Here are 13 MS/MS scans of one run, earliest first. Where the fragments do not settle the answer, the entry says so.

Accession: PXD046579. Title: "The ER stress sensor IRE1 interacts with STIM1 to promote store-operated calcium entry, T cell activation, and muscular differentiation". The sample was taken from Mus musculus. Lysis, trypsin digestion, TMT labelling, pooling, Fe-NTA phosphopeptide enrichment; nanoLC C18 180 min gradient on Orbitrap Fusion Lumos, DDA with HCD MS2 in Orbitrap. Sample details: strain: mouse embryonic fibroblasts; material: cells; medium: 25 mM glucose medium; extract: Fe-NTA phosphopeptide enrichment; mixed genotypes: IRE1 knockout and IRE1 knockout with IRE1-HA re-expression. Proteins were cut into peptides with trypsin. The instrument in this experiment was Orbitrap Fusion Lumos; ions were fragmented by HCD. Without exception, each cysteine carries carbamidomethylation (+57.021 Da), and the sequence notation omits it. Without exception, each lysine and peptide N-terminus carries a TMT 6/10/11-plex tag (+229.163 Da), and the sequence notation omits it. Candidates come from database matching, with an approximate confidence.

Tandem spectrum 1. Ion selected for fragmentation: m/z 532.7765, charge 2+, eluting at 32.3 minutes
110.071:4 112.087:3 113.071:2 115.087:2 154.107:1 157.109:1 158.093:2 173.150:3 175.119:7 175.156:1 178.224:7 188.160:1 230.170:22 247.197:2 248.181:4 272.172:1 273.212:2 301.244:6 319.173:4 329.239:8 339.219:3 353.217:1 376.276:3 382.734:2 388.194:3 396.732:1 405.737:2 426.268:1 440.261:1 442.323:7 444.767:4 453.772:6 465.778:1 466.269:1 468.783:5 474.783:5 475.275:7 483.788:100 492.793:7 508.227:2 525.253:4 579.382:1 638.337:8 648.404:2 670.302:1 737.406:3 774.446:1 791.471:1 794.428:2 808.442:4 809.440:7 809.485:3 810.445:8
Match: VLHS(ph)GSR - secure, 98%
Molecular formula: C39[13C]4H75N13[15N]O15P
Assignments: 110.07 = imm(H), 112.09 = imm(R-NH3), 157.11 = y(1)-H2O, 158.09 = y(1)-NH3, 175.12 = y(1), 230.17 = intact tag, 301.24 = a(1), 319.17 = y(3), 329.24 = b(1), 353.22 = b(5)-H3PO4²⁺, 388.19 = y(4)-H3PO4, 396.73 = b(6)-H3PO4²⁺, 442.32 = b(2), 483.79 = precursor-H3PO4²⁺, 525.25 = y(5)-H3PO4, 579.38 = b(3), 638.34 = y(6)-H3PO4, 648.40 = b(4)-H3PO4

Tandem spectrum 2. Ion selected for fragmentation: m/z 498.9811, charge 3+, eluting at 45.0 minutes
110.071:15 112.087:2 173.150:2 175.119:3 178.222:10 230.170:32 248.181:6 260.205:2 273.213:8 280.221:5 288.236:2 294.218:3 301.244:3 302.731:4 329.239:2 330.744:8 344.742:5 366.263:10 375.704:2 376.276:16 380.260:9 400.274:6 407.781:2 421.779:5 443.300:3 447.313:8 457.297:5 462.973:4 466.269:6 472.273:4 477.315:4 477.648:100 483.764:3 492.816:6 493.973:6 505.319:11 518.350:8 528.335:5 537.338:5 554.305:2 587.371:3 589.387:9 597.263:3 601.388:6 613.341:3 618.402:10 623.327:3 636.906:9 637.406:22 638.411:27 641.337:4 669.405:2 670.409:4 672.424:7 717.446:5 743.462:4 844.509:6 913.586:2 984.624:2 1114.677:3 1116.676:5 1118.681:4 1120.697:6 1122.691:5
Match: KTAM(ox)AAAK - probable, 90%
Molecular formula: C57[13C]12H122N13[15N]3O17S
Assignments: 230.17 = intact tag, 294.22 = b(1)²⁺, 344.74 = b(2)²⁺, 376.28 = y(1), 380.26 = b(3)²⁺, 447.31 = y(2), 477.65 = precursor-CH4SO³⁺, 518.35 = y(3), 589.39 = y(4), 672.42 = y(5)-CH4SO, 743.46 = y(6)-CH4SO, 844.51 = y(7)-CH4SO, 913.59 = b(5)-CH4SO, 984.62 = b(6)-CH4SO

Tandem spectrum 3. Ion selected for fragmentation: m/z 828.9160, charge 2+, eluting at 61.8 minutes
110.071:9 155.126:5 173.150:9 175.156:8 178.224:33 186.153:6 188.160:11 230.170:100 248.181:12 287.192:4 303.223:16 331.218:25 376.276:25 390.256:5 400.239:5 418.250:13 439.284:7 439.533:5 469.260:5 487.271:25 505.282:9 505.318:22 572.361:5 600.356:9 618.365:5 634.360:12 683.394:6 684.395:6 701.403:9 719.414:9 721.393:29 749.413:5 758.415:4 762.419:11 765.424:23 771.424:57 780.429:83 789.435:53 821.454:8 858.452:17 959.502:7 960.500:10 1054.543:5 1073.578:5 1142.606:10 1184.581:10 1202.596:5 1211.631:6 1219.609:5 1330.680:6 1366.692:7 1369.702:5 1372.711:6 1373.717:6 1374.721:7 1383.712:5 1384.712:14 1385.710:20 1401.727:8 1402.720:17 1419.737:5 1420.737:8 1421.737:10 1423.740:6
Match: TSSLT(ph)HSEEK - probable, 85%; or TSS(ph)LTHSEEK - outside chance, 15%
Same sequence; the site is what is uncertain.
Molecular formula: C61[13C]8H116N15[15N]2O27P
Assignments (first sequence): 110.07 = imm(H), 230.17 = intact tag, 303.22 = a(1), 331.22 = b(1), 376.28 = y(1), 390.26 = a(2), 400.24 = b(2)-H2O, 418.25 = b(2), 487.27 = b(3)-H2O, 505.28 = b(3), 505.32 = y(2), 600.36 = b(4)-H2O, 618.37 = b(4), 634.36 = y(3), 701.40 = b(5)-H3PO4, 721.39 = y(4), 858.45 = y(5), 1054.54 = b(8)-H3PO4

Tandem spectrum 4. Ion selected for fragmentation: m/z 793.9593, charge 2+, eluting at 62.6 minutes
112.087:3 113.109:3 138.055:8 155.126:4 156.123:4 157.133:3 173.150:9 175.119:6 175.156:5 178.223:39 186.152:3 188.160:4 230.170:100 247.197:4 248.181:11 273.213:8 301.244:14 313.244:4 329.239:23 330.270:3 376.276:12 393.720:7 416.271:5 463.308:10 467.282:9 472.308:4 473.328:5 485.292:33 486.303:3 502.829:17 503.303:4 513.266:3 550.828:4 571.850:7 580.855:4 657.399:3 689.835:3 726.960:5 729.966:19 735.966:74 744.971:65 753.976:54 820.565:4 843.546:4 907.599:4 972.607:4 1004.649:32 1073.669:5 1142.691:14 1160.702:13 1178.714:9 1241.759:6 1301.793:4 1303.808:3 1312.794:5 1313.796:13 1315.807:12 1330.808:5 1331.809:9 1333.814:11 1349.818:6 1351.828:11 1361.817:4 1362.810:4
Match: VSS(ph)PSKSK - secure, 99%
Molecular formula: C58[13C]12H123N13[15N]3O22P
Assignments: 230.17 = intact tag, 301.24 = a(1), 329.24 = b(1), 376.28 = y(1), 416.27 = b(2), 463.31 = y(2), 485.29 = b(3)-H3PO4, 502.83 = y(5)²⁺, 580.86 = y(7)-H3PO4²⁺, 744.97 = precursor-H3PO4²⁺, 820.57 = y(3), 907.60 = y(4), 1004.65 = y(5), 1073.67 = y(6)-H3PO4, 1160.70 = y(7)-H3PO4

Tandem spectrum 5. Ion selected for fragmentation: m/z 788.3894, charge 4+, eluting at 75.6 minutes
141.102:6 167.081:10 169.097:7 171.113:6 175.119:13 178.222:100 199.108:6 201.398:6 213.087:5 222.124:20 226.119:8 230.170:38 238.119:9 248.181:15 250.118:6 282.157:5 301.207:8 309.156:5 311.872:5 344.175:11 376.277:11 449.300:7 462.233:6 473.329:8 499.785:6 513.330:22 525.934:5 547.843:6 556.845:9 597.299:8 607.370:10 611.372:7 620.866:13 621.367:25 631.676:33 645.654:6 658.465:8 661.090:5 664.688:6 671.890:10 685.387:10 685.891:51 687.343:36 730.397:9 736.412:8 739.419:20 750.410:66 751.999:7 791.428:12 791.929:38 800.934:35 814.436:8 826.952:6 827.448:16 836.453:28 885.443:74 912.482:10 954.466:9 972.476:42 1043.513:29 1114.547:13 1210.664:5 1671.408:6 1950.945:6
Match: AKPAAQSEEETATS(ph)PAASPTPQSAER - probable, 85%; or AKPAAQSEEETAT(ph)SPAASPTPQSAER - outside chance, 10%
Same sequence; the site is what is uncertain.
Molecular formula: C123[13C]8H215N34[15N]2O51P
Assignments (first sequence): 141.10 = int PA-CO, 169.10 = int PA, 171.11 = int PT-CO, 175.12 = y(1), 199.11 = int PT, 226.12 = int PQ, 230.17 = intact tag, 301.21 = b(1), 344.18 = y(6)²⁺, 449.30 = b(5)²⁺, 462.23 = y(4), 513.33 = b(6)²⁺, 547.84 = b(7)-H2O²⁺, 556.85 = b(7)²⁺, 597.30 = y(12)-H2O²⁺, 621.37 = b(8)²⁺, 658.47 = b(2), 685.89 = b(9)²⁺, 687.34 = y(6), 750.41 = b(10)²⁺, 791.93 = b(11)-H2O²⁺, 800.93 = b(11)²⁺, 827.45 = b(12)-H2O²⁺, 836.45 = b(12)²⁺, 885.44 = y(8), 954.47 = y(9)-H2O, 972.48 = y(9), 1043.51 = y(10), 1114.55 = y(11)

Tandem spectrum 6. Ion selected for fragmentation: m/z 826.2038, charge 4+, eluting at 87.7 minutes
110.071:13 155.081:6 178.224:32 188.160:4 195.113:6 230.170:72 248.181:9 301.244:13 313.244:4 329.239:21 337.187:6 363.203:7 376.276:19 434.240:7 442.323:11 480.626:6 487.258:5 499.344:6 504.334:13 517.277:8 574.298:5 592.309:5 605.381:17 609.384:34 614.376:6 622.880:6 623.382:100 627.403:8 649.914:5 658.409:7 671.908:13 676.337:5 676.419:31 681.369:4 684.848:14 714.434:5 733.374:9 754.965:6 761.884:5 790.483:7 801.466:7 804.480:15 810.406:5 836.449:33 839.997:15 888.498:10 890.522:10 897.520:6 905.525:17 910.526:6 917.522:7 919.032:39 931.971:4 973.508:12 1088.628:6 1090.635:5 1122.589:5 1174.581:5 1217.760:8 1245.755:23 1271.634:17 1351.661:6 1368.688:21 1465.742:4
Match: VLGQSSSKPPPAATGPPPSNHCATQK - secure, 99%
Molecular formula: C135[13C]12H240N37[15N]3O43S
Assignments: 110.07 = imm(H), 155.08 = int GP, 195.11 = int PP, 230.17 = intact tag, 301.24 = a(1), 329.24 = b(1), 337.19 = int PPAA, 363.20 = int PPPA, 376.28 = y(1), 434.24 = int PPPAA, 442.32 = b(2), 487.26 = y(6)²⁺, 499.34 = b(3), 504.33 = y(2), 605.38 = y(3), 614.38 = b(8)-H2O²⁺, 623.38 = b(8)²⁺, 627.40 = b(4), 658.41 = y(4)-H2O, 671.91 = b(9)²⁺, 676.34 = y(10)-NH3²⁺, 676.42 = y(4), 684.85 = y(10)²⁺, 714.43 = b(5), 733.37 = y(11)²⁺, 761.88 = y(12)²⁺, 801.47 = b(6), 804.48 = b(12)²⁺, 836.45 = y(5), 840.00 = b(13)²⁺, 888.50 = b(7), 890.52 = b(14)²⁺, 910.53 = b(15)-NH3²⁺, 919.03 = b(15)²⁺, 931.97 = y(16)²⁺, 973.51 = y(6), 1174.58 = y(8), 1217.76 = a(8), 1245.76 = b(8), 1271.63 = y(9), 1351.66 = y(10)-NH3, 1368.69 = y(10), 1465.74 = y(11)

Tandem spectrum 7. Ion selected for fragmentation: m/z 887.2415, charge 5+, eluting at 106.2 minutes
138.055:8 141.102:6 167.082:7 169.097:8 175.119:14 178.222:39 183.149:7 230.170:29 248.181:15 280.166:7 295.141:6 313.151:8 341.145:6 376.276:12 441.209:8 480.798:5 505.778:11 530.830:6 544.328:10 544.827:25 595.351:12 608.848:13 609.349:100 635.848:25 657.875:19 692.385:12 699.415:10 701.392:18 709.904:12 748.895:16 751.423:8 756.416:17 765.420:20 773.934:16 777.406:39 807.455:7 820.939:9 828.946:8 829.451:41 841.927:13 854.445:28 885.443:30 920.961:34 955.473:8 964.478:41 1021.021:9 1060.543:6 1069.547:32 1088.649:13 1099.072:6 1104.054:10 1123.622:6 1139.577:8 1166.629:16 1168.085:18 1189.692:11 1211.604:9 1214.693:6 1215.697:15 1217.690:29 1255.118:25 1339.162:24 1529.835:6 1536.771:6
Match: KANSTQEPSQQPASSGAS(ph)PLSASEGPESPGSSRPSVAGLR - secure, 98%
Molecular formula: C175[13C]8H302N53[15N]2O70P
Assignments: 141.10 = int PA-CO, 169.10 = int PA, 175.12 = y(1), 230.17 = intact tag, 295.14 = int PSQ-H2O, 313.15 = int PSQ, 441.21 = int PSQQ, 480.80 = b(5)²⁺, 544.83 = b(6)²⁺, 609.35 = b(7)²⁺, 635.85 = y(13)²⁺, 657.88 = b(8)²⁺, 692.39 = b(9)-H2O²⁺, 699.42 = y(7), 701.39 = b(9)²⁺, 748.90 = y(15)²⁺, 756.42 = b(10)-H2O²⁺, 765.42 = b(10)²⁺, 777.41 = y(16)²⁺, 820.94 = b(11)-NH3²⁺, 829.45 = b(11)²⁺, 841.93 = y(17)²⁺, 885.44 = y(18)²⁺, 920.96 = y(19)²⁺, 955.47 = y(20)-H2O²⁺, 964.48 = y(20)²⁺, 1021.02 = y(21)²⁺, 1060.54 = y(22)-H2O²⁺, 1069.55 = y(22)²⁺, 1088.65 = b(6), 1099.07 = b(18)-H3PO4²⁺, 1104.05 = y(23)-H3PO4²⁺, 1139.58 = y(24)-H3PO4²⁺, 1166.63 = y(12)-NH3, 1168.09 = y(25)-H3PO4²⁺, 1189.69 = a(7), 1211.60 = y(26)-H3PO4²⁺, 1217.69 = b(7), 1255.12 = y(27)-H3PO4²⁺, 1339.16 = y(29)-H3PO4²⁺, 1529.84 = b(10), 1536.77 = y(16)-NH3

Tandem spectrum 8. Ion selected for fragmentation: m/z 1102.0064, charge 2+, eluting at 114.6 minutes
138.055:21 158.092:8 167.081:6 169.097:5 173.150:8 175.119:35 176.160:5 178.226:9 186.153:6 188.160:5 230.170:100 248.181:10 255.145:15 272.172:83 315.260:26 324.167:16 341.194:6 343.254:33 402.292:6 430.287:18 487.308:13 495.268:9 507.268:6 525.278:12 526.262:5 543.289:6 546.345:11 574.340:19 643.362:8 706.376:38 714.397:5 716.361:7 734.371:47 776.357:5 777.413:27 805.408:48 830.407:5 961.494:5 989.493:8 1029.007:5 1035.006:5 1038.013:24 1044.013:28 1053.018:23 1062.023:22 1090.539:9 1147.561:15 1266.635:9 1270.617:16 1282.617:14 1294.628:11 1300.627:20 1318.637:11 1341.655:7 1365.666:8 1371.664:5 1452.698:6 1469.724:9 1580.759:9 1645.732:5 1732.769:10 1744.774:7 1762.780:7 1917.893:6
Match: LSGSCAPSTGFASQPSS(ph)PR - probable, 95%
Molecular formula: C86[13C]4H145N25[15N]O34PS
Assignments: 158.09 = y(1)-NH3, 169.10 = int AP, 175.12 = y(1), 230.17 = intact tag, 255.15 = y(2)-NH3, 272.17 = y(2), 315.26 = a(1), 341.19 = y(3)-H3PO4, 343.25 = b(1), 402.29 = a(2), 430.29 = b(2), 487.31 = b(3), 525.28 = y(5)-H3PO4, 546.35 = a(4), 574.34 = b(4), 706.38 = a(5), 716.36 = b(5)-H2O, 734.37 = b(5), 777.41 = a(6), 805.41 = b(6), 961.49 = a(8), 989.49 = b(8), 1053.02 = precursor-H3PO4²⁺, 1090.54 = b(9), 1147.56 = b(10), 1266.64 = a(11), 1294.63 = b(11), 1300.63 = y(13)-H3PO4, 1365.67 = b(12), 1371.66 = y(14)-H3PO4, 1452.70 = b(13), 1580.76 = b(14), 1762.78 = y(18)-H3PO4

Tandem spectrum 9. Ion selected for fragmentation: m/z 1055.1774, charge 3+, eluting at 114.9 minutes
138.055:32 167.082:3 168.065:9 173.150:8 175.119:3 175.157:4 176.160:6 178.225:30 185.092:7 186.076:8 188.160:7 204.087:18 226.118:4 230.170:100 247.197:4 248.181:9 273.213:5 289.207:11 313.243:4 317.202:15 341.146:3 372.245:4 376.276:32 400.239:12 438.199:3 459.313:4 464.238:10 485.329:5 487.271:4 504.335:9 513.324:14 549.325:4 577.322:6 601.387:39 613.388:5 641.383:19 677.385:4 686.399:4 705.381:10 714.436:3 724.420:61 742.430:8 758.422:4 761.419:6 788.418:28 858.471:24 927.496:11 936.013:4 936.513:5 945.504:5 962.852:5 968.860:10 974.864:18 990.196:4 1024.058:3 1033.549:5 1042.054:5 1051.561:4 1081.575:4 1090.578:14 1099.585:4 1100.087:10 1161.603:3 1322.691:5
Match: SM(ox)LQT(ph)PPDQNLSGS(ph)KSPCPQK - uncertain, 45%; or SM(ox)LQT(ph)PPDQNLSGSKS(ph)PCPQK - outside chance, 35%; or SM(ox)LQT(ph)PPDQNLS(ph)GSKSPCPQK - outside chance, 15%
Same sequence; the site is what is uncertain.
Assignments (first sequence): 230.17 = intact tag, 289.21 = a(1), 317.20 = b(1), 341.15 = int PDQ, 376.28 = y(1), 400.24 = b(2)-CH4SO, 438.20 = int PPDQ, 464.24 = b(2), 504.34 = y(2), 513.32 = b(3)-CH4SO, 549.33 = a(3), 577.32 = b(3), 601.39 = y(3), 641.38 = b(4)-CH4SO, 677.39 = a(4), 686.40 = y(8)-H3PO4²⁺, 705.38 = b(4), 758.42 = y(10)-H3PO4²⁺, 761.42 = y(4), 788.42 = b(5)-H3PO4, 858.47 = y(5), 927.50 = y(6)-H2O, 936.01 = y(13)-H3PO4²⁺, 936.51 = y(13)-H3PO4²⁺ iso1, 945.50 = y(6), 1042.05 = y(15)-H3PO4²⁺, 1090.58 = y(16)-H3PO4²⁺

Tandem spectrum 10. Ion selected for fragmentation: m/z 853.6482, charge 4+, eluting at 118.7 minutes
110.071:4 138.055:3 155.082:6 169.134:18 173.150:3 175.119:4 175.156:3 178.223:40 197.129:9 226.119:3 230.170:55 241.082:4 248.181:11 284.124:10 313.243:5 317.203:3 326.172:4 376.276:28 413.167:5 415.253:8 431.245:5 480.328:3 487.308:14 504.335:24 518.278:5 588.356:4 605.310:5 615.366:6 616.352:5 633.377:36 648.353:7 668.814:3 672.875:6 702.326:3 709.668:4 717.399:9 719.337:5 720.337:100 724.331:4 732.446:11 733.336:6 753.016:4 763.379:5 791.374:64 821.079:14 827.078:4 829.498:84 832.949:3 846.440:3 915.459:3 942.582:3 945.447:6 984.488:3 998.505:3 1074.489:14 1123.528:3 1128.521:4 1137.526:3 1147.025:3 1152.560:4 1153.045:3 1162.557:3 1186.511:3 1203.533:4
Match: SNSSDAPGEES(ph)S(ph)SETEKEIPVEQK - outside chance, 25%; or SNSSDAPGEES(ph)SS(ph)ETEKEIPVEQK - outside chance, 20%; or SNSSDAPGEESS(ph)S(ph)ETEKEIPVEQK - outside chance, 20%; or SNSSDAPGEES(ph)SSET(ph)EKEIPVEQK - outside chance, 10%
Same sequence; the site is what is uncertain.
Assignments (first sequence): 155.08 = int PG, 169.13 = int PV-CO, 197.13 = int PV, 226.12 = int APG, 230.17 = intact tag, 284.12 = int DAP, 317.20 = b(1), 326.17 = int PVE, 376.28 = y(1), 413.17 = int PGEE, 415.25 = y(5)²⁺, 431.25 = b(2), 487.31 = y(2)-NH3, 504.34 = y(2), 518.28 = b(3), 588.36 = int TEK, 605.31 = b(4), 615.37 = y(3)-H2O, 616.35 = y(3)-NH3, 633.38 = y(3), 702.33 = b(5)-H2O, 717.40 = int ETEK, 720.34 = b(5), 724.33 = y(21)⁴⁺, 732.45 = y(4), 763.38 = a(6), 791.37 = b(6), 829.50 = y(5), 942.58 = y(6), 945.45 = b(8), 1074.49 = b(9), 1186.51 = b(10)-NH3, 1203.53 = b(10)

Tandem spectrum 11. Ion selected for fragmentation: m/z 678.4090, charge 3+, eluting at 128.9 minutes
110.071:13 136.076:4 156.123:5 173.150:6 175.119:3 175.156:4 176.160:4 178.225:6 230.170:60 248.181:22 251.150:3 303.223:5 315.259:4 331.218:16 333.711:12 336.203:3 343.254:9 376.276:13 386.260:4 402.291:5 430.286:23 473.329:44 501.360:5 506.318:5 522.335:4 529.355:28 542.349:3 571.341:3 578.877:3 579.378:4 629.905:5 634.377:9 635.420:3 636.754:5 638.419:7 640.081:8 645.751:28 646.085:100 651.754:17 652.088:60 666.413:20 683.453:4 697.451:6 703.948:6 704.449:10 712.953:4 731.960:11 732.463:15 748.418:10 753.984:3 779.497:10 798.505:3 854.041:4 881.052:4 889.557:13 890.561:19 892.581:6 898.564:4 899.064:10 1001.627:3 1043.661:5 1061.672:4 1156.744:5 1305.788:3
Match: TVVHLLSGKS(ph)PK - secure, 98%
Molecular formula: C81[13C]12H161N19[15N]3O25P
Assignments: 110.07 = imm(H), 230.17 = intact tag, 303.22 = a(1), 331.22 = b(1), 333.71 = b(4)²⁺, 336.20 = int VVH, 376.28 = y(1), 402.29 = a(2), 430.29 = b(2), 473.33 = y(2), 501.36 = a(3), 522.34 = y(6)-H3PO4²⁺, 529.36 = b(3), 542.35 = y(3)-H3PO4, 578.88 = y(7)-H3PO4²⁺, 579.38 = y(7)-H3PO4²⁺ iso1, 635.42 = y(8)-H3PO4²⁺, 638.42 = a(4), 645.75 = precursor-H3PO4³⁺, 666.41 = b(4), 697.45 = b(9)²⁺, 703.95 = y(9)-H3PO4²⁺, 704.45 = y(9)-H3PO4²⁺ iso1, 731.96 = b(10)-H3PO4²⁺, 732.46 = b(10)-H3PO4²⁺ iso1, 779.50 = b(5), 892.58 = b(6), 1043.66 = y(6)-H3PO4, 1156.74 = y(7)-H3PO4

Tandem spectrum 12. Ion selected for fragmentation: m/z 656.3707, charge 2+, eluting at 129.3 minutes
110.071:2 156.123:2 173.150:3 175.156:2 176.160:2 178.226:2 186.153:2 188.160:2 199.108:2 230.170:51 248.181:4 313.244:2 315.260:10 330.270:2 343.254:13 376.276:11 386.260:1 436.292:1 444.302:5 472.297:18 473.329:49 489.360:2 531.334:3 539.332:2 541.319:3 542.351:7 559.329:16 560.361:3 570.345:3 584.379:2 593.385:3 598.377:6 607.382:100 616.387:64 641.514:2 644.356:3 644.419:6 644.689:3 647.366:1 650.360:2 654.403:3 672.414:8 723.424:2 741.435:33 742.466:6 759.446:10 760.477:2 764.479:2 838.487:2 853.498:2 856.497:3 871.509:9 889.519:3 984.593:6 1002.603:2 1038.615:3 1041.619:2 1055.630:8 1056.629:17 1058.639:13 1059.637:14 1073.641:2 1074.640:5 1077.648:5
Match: LESLS(ph)PK - secure, 99%
Molecular formula: C50[13C]8H101N10[15N]2O19P
Assignments: 230.17 = intact tag, 315.26 = a(1), 343.25 = b(1), 376.28 = y(1), 444.30 = a(2), 472.30 = b(2), 473.33 = y(2), 531.33 = a(3), 541.32 = b(3)-H2O, 542.35 = y(3)-H3PO4, 559.33 = b(3), 607.38 = precursor-H3PO4²⁺, 644.42 = a(4), 647.37 = precursor-H2O²⁺, 654.40 = b(4)-H2O, 672.41 = b(4), 741.44 = b(5)-H3PO4, 742.47 = y(5)-H3PO4, 838.49 = b(6)-H3PO4, 871.51 = y(6)-H3PO4

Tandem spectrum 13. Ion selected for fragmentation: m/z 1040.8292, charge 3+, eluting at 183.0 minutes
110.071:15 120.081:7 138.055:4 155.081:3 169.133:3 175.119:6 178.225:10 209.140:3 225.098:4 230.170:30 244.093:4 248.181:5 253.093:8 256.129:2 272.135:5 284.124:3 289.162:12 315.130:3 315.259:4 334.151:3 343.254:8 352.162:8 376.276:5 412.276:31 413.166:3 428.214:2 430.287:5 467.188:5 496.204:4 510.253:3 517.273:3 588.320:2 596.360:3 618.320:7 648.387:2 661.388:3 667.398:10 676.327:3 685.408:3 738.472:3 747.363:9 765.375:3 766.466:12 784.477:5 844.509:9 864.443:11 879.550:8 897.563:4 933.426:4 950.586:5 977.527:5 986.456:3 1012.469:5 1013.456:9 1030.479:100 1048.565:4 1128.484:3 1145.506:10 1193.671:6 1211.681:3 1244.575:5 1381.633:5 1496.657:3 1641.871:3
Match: LS(ph)PSAVLAQDFSVDHVDPGEETVENR - probable, 95%
Molecular formula: C128[13C]4H208N34[15N]O50P
Assignments: 110.07 = imm(H), 120.08 = imm(F), 155.08 = int PG, 175.12 = y(1), 225.10 = int DH-CO, 230.17 = intact tag, 244.09 = int QD, 253.09 = int DH, 256.13 = int PSA, 272.14 = y(2)-NH3, 284.12 = int PGE, 289.16 = y(2), 315.13 = int AQD, 315.26 = a(1), 343.25 = b(1), 352.16 = int VDH, 412.28 = b(2)-H3PO4, 413.17 = int PGEE, 428.21 = int LAQD, 467.19 = int DHVD, 510.25 = b(2), 517.27 = y(4), 596.36 = b(4)-H3PO4, 618.32 = y(5), 667.40 = b(5)-H3PO4, 676.33 = b(4)-H2O, 747.36 = y(6), 765.38 = b(5), 766.47 = b(6)-H3PO4, 864.44 = b(6), 879.55 = b(7)-H3PO4, 933.43 = y(8), 950.59 = b(8)-H3PO4, 977.53 = b(7), 1012.47 = y(9)-H2O, 1013.46 = y(9)-NH3, 1030.48 = y(9), 1048.57 = b(8), 1128.48 = y(10)-NH3, 1145.51 = y(10), 1193.67 = b(10)-H3PO4, 1244.58 = y(11), 1381.63 = y(12), 1496.66 = y(13), 1641.87 = b(14)-H3PO4